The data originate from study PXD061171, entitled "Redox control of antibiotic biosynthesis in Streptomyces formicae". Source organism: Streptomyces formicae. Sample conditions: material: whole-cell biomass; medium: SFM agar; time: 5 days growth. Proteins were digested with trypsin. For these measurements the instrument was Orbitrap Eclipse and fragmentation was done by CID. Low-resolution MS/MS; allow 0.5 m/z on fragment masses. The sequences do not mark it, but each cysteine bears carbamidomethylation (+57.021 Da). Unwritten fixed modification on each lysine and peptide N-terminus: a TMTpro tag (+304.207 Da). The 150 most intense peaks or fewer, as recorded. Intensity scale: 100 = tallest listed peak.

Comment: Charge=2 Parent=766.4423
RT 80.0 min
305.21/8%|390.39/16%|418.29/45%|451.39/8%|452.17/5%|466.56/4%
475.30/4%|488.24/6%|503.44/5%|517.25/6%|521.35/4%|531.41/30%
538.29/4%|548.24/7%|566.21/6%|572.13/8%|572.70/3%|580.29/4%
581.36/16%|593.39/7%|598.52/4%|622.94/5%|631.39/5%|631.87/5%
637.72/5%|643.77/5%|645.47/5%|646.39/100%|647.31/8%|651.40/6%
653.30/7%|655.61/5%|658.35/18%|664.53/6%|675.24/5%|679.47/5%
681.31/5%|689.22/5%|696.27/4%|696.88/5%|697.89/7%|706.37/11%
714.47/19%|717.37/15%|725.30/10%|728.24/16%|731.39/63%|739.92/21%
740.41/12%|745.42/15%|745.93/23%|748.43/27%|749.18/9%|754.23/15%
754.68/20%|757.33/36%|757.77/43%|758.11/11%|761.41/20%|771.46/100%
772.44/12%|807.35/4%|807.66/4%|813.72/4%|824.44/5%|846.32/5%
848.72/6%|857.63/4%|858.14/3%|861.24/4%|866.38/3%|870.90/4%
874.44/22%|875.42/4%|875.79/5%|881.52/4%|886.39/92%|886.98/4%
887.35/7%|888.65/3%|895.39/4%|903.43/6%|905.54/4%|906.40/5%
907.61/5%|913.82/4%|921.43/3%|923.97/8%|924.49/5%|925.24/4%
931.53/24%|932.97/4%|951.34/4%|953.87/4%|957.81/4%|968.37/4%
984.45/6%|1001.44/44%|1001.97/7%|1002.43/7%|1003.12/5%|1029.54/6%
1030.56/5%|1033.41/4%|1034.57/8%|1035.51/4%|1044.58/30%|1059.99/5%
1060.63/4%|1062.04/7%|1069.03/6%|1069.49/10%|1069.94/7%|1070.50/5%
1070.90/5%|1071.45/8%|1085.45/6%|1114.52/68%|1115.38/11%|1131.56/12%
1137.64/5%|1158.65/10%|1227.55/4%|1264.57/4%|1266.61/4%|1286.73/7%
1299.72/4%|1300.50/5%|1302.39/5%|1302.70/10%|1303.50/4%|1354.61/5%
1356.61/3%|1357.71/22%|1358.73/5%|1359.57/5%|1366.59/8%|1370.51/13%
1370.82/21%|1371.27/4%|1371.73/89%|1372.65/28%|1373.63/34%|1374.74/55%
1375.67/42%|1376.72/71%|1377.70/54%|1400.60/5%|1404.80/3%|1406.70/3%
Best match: LIDDLGLNQAR (almost certain, 99%)
Modifications: only the fixed ones | Precursor error: +0.7 ppm | Share of listed intensity explained: 37% | Cleavages seen: 10 of 10 | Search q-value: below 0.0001 | Observed mass: 1530.870 Da | Order taken from the database: none
Labelled peaks:
- y4, 488.24
- y6, 658.35
- y7, 771.46
- y8, 886.39
- y9, 1001.44
- y10, 1114.52
- b1, 418.29
- b2, 531.41
- b3, 646.39
- b4, 761.41
- b5, 874.44
- b6, 931.53
- b7, 1044.58
- b8, 1158.65
- b9, 1286.73
- b10, 1357.71
- y9-NH3, 984.45
- a1, 390.39
- a2, 503.44
- p-H2O^2, 757.77
- b3 isotope, 647.31
- y7 isotope, 772.44
- b5 isotope, 875.42
- y10 isotope, 1115.38
- b10 isotope, 1358.73